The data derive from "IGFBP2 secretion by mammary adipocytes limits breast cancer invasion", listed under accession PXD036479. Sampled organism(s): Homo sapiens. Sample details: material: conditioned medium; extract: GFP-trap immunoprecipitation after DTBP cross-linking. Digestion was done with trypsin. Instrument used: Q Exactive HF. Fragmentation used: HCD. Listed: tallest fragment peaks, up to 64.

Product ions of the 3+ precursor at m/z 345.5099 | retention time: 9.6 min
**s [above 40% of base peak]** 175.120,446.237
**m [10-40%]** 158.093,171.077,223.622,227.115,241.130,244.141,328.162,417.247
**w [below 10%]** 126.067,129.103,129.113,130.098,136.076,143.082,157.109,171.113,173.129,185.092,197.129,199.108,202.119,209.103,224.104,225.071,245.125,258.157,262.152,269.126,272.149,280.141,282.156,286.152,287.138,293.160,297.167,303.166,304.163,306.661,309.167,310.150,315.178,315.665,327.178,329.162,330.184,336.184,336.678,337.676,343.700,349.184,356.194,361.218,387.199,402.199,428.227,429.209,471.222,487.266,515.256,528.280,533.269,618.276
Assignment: KASDSELER
Conf.: near certain, 99%
Theoretical neutral mass: 1033.5040 Da
Intensity explained: 37%
Backbone bonds with an ion: 4 of 8
Organism: Homo sapiens
Residues the ladder does not order: K1-D4, S5-E6
Annotation: {"y1+": 175.120, "y2+": 304.163, "y3+": 417.247, "b4+": 402.199, "b6+": 618.276, "y1-H2O+": 157.109, "y1-NH3+": 158.093, "y2-H2O+": 286.152, "y2-NH3+": 287.138, "y4-H2O+": 528.280, "b5-H2O+": 471.222, "imm. R": 129.113}